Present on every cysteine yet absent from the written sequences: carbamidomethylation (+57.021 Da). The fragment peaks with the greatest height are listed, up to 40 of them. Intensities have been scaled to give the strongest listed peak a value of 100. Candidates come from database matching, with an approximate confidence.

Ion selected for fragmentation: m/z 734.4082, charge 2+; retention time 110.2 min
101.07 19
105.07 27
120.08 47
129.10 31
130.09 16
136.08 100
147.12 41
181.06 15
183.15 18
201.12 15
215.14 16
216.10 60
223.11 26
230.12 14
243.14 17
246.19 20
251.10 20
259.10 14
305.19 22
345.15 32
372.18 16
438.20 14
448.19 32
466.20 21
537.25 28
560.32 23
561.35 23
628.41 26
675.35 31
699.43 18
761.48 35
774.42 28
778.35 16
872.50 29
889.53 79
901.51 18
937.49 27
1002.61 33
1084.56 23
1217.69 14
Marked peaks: y1 at 147.12, y2 at 246.19, y5 at 561.35, y8 at 889.53, y9 at 1002.61, y11 at 1217.69, b2 at 251.10, b4 at 466.20, y1-H2O at 129.10, y1-NH3 at 130.09, y8-NH3 at 872.50, b4-H2O at 448.19, a2 at 223.11, imm(Q) at 101.07, imm(Y) at 136.08
Best hit: YSNTIQSIMAIVK [very likely]
Mods: none
Chemical formula: C65H110N16O20S
Share of listed intensity explained: 46%
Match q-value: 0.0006
Protein match: Guanine nucleotide-binding protein G(i) subunit alpha-2 (GNAI2, P04899)
Protein's organism: Homo sapiens
Residues the ladder does not order: Y1-S2, N3-T4, Q6-I8, M9-I11

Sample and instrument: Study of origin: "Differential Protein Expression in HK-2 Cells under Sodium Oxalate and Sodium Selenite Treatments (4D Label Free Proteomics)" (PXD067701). The analysed material came from Homo sapiens. Experimental condition: strain: HK-2; material: cells; treatment: sodium oxalate. Peptides were produced with trypsin as the protease. Instrument used: Q Exactive. Fragmentation used: HCD.